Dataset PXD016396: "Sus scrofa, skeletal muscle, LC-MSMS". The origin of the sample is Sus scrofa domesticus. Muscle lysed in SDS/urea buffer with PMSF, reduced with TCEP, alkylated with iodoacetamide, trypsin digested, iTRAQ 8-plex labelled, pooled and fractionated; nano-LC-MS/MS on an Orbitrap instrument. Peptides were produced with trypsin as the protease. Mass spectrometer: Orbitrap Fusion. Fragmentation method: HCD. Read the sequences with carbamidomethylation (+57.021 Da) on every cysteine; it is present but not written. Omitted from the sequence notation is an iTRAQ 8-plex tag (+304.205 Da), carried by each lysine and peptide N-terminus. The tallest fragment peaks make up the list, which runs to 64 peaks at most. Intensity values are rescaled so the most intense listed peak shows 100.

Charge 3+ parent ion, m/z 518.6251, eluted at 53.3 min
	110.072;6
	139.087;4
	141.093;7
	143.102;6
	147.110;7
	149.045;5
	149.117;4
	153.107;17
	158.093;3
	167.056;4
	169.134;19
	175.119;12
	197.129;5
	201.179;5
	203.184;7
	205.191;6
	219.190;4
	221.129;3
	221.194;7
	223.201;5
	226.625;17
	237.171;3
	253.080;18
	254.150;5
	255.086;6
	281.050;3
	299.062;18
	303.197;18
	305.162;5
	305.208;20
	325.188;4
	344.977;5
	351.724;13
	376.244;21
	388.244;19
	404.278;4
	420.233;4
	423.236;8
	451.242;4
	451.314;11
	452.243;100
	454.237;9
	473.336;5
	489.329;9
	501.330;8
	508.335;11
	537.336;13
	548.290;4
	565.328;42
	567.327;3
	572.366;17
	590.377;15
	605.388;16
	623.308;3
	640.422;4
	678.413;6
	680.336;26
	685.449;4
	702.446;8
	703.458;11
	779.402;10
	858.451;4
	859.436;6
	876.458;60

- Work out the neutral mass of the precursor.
  Neutral mass: 1552.853 Da; formula: (m/z − 1.00728) × 3.

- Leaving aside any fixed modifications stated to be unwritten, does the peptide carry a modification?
  Yes. Present: oxidation on M1.

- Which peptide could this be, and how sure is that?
  M[Oxidation]ILPVGAETFR (prob. 0.99)

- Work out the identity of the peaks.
  158.093 (y1-NH3); 169.134 (internal-PV-CO); 175.119 (y1); 197.129 (internal-PV); 254.150 (internal-PVG); 305.162 (y2-NH3); 325.188 (internal-PVGA); 423.236 (y3); 452.243 (b1); 501.330 (b2-CH4SO); 537.336 (a2); 565.328 (b2); 623.308 (y5); 678.413 (b3); 680.336 (y6); 779.402 (y7); 858.451 (y8-H2O); 859.436 (y8-NH3); 876.458 (y8)

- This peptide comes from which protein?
  phosphopyruvate hydratase (ENO1, A0A0B8RSY9), residues 169 to 179.

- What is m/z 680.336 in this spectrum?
  The annotation at m/z 680.336 is y6, which stands for the last 6 residues (GAETFR), charge 1+.